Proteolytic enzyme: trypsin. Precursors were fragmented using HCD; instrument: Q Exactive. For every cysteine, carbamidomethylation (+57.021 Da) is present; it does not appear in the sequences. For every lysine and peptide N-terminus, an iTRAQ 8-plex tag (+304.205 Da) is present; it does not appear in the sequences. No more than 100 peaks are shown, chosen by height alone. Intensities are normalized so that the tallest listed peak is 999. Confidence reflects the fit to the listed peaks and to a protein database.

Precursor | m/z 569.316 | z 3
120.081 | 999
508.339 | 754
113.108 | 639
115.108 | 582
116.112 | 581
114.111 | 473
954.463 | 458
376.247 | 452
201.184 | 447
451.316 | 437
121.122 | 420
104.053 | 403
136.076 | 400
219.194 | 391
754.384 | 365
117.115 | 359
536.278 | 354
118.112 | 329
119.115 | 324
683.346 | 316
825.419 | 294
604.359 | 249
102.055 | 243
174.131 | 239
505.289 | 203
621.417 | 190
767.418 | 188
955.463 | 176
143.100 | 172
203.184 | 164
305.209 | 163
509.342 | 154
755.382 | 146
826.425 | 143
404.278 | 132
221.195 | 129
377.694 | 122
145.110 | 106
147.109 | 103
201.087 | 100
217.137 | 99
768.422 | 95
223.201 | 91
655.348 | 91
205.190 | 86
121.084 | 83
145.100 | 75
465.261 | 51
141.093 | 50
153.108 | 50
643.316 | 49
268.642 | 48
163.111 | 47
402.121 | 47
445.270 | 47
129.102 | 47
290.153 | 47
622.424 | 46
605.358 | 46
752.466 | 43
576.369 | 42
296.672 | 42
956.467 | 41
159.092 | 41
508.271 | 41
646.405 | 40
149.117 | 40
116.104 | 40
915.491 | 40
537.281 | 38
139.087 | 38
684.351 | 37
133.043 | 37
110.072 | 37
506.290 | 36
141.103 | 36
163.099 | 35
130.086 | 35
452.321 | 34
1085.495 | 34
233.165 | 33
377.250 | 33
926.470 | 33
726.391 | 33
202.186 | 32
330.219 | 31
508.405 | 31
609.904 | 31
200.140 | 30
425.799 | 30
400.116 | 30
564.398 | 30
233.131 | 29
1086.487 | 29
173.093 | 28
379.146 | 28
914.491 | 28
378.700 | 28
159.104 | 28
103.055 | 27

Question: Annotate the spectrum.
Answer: 102.055 imm. E | 104.053 imm. M | 113.108 reporter | 114.111 reporter | 115.108 reporter | 116.104 reporter | 116.112 reporter | 117.115 reporter | 118.112 reporter | 119.115 reporter | 121.122 reporter | 133.043 imm. C(cam) | 173.093 int. AE-CO | 201.087 int. AE | 305.209 cleaved tag | 376.247 b1+ | 377.250 b1+ M+1 | 451.316 y1+ | 452.321 y1+ M+1 | 508.339 y2+ | 509.342 y2+ M+1 | 536.278 b2+ | 537.281 b2+ M+1 | 621.417 y3+ | 622.424 y3+ M+1 | 655.348 a3+ | 683.346 b3+ | 684.351 b3+ M+1 | 726.391 a4+ | 752.466 y4+ | 754.384 b4+ | 755.382 b4+ M+1 | 825.419 b5+ | 826.425 b5+ M+1 | 926.470 a6+ | 954.463 b6+ | 955.463 b6+ M+1 | 956.467 b6+ M+2 | 1085.495 b7+

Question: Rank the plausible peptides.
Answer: ACFAAEMLGK
Match probability: 90%

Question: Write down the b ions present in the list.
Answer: b1, b2, b3, b4, b5, b6 and b7.

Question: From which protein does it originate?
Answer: Tr-type G domain-containing protein (PCOR1329_LOCUS72743, A0ABN9X609, Prorocentrum cordatum), residues 684 to 693 (shared; other genes: 7).

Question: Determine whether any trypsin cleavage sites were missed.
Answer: No missed cleavages.